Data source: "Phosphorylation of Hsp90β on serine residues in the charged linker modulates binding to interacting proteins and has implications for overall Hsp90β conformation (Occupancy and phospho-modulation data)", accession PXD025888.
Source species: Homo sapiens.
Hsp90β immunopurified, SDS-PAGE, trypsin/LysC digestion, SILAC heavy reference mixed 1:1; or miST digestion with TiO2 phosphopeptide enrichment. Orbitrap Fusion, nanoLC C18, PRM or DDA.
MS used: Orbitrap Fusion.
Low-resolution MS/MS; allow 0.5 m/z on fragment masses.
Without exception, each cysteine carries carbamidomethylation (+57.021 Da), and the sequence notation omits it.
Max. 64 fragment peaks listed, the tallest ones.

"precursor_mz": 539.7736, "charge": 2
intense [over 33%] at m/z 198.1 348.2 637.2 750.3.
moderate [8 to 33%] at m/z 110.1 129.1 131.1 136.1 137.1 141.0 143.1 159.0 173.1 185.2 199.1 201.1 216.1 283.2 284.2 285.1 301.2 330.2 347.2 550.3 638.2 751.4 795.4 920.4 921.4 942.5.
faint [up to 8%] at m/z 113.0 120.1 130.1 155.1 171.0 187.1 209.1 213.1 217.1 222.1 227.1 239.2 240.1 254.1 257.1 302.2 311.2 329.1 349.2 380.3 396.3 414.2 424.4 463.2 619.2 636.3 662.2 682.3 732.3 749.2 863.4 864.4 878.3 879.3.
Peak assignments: y1+ at 185.2, y2+ at 348.2, y3+ at 463.2, y4+ at 550.3, y5+ at 637.2, y6+ at 750.3, y7+ at 863.4, y8+ at 920.4, b2+ at 159.0, b3+ at 216.1, b4+ at 329.1, y2-H2O+ at 330.2, y5-H2O+ at 619.2, y6-H2O+ at 732.3, b2-H2O+ at 141.0, b3-H2O+ at 198.1, b4-H2O+ at 311.2, b5-H2O+ at 424.4, a2+ at 131.1, a4+ at 301.2, a5+ at 414.2, immonium Y at 136.1, y5+ M+1 at 638.2, y6+ M+1 at 751.4, y8+ M+1 at 921.4
Best hit: GTGLLSSDYR[Label:13C(6)15N(4)] [secure, 99%]
Mods: a heavy SILAC label on R10 | Elemental formula: C39[13C]6H73N9[15N]4O17 | Bond coverage: 8 of 9